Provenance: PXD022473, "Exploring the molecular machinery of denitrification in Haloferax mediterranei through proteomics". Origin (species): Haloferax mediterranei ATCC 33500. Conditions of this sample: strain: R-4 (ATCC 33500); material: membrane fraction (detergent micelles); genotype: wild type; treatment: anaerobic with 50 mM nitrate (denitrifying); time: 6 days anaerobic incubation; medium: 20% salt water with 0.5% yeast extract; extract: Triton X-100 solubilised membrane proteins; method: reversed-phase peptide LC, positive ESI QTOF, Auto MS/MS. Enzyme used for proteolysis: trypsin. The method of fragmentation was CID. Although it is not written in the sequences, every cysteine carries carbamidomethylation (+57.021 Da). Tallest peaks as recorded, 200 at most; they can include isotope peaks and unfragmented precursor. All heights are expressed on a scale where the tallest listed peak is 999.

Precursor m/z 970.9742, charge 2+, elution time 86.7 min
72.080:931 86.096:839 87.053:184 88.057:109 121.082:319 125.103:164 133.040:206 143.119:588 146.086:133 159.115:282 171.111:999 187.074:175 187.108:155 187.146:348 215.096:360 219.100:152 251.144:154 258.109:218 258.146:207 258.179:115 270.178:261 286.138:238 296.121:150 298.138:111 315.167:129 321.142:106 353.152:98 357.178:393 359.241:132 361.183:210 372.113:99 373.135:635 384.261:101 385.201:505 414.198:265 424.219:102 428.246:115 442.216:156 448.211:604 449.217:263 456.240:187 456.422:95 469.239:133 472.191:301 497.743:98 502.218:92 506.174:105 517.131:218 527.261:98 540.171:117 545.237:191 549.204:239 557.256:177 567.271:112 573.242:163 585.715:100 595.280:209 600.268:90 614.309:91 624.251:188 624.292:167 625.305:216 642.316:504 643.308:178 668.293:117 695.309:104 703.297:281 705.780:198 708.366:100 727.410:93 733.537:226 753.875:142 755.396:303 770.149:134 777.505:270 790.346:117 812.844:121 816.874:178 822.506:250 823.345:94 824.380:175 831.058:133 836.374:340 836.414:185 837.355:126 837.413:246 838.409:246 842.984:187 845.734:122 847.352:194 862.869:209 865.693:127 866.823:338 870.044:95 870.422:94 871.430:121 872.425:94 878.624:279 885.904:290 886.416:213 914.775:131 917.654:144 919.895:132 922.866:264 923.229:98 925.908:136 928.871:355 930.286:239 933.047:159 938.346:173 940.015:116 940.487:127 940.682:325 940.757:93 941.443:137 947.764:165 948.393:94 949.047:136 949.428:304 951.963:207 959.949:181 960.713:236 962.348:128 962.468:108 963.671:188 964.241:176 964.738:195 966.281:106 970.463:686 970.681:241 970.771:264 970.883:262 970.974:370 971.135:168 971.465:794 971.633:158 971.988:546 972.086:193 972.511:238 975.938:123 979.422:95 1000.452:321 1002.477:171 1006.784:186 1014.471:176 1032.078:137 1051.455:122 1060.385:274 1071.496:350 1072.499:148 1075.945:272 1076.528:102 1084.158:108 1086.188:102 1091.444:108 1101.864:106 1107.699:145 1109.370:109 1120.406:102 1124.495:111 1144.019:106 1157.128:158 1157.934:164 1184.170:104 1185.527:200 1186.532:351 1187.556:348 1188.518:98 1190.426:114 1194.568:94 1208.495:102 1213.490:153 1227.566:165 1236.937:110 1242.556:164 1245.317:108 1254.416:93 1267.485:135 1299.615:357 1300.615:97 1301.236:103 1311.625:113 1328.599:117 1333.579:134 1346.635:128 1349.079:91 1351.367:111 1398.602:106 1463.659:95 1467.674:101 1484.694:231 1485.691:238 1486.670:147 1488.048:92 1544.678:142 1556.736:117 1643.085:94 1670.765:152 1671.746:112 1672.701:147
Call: AVVDAGEIN(deam)AYEIFSGER (prob. 99%)
Calculated mass: 1939.9163 Da
Intensity explained: 29%
Protein match: A-type ATP synthase subunit I (atpI, I3R1C6)
Location: 160-177
Organism: Haloferax mediterranei
Measured neutral mass: 1939.934 Da
Peak annotations: y3 (361.183); y4 (448.211); y5 (595.280); y6 (708.366); y7 (837.413); y8 (1000.452); y9 (1071.496); y10 (1186.532); y11 (1299.615); y13 (1485.691); y14 (1556.736); y15 (1671.746); y15²⁺ (836.374); y16²⁺ (885.904); b2 (171.111); b3 (270.178); b4 (385.201); b5 (456.240); b7 (642.316); b8 (755.396); b9 (870.422); b10 (941.443); b13 (1346.635); y13-H2O (1467.674); b7-H2O (624.292); a2 (143.119); a5 (428.246); a7 (614.309); int(AGE) (258.109); int(VDA) (286.138); int(DAGE) (373.135); imm. V (72.080); imm. L/I (86.096); y4 13C (449.217); y7 13C (838.409); y9 13C (1072.499); y11 13C (1300.615)